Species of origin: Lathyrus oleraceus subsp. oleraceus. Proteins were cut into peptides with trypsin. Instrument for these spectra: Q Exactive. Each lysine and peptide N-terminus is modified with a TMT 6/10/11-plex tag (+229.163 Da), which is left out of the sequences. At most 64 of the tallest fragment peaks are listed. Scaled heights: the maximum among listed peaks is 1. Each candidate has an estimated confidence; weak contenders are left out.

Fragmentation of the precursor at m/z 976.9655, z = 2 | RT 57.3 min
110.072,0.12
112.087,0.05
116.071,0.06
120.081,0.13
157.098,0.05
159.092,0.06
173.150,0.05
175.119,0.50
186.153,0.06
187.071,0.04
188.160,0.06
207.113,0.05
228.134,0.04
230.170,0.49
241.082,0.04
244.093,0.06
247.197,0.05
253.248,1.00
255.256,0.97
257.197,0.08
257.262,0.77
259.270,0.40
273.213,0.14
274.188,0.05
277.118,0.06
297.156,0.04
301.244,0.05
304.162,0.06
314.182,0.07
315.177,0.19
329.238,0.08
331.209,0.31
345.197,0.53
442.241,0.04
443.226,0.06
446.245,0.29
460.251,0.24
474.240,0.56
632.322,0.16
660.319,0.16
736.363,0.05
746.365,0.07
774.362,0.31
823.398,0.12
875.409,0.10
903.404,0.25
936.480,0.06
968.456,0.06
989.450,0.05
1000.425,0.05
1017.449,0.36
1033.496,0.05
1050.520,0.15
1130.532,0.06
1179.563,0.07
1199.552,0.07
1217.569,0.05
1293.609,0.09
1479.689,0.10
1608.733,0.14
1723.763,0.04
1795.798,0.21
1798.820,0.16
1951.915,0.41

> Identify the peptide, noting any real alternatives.
DEWNENLSFEEGVR
Estimated probability: 99%

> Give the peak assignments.
112.09 → immonium R-NH3
120.08 → immonium F
157.10 → int(GV)
159.09 → immonium W
175.12 → y1
187.07 → int(EG)
228.13 → int(NL)
230.17 → whole tag
244.09 → int(NE)
274.19 → y2
277.12 → int(FE)
314.18 → y3-NH3
331.21 → y3
345.20 → b1
442.24 → y4-H2O
443.23 → y4-NH3
446.25 → a2
460.25 → y4
474.24 → b2
632.32 → a3
660.32 → b3
736.36 → y6
746.37 → a4
774.36 → b4
823.40 → y7
875.41 → a5
903.40 → b5
936.48 → y8
968.46 → parent-NH3(2+)
989.45 → a6
1000.43 → b6-NH3
1017.45 → b6
1033.50 → y9-NH3
1050.52 → y9
1130.53 → b7
1179.56 → y10
1199.55 → b8-H2O
1217.57 → b8
1293.61 → y11
1479.69 → y12
1608.73 → y13

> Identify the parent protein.
Proteasome subunit beta (KIW84_057660, A0A9D4X491, Pisum sativum), residues 161 to 174 (shared; other genes: 2).

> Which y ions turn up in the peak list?
y1, y2, y3, y4, y6, y7, y8, y9, y10, y11, y12 and y13.

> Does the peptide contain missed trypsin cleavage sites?
No.

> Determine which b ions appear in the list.
b1, b2, b3, b4, b5, b6, b7 and b8.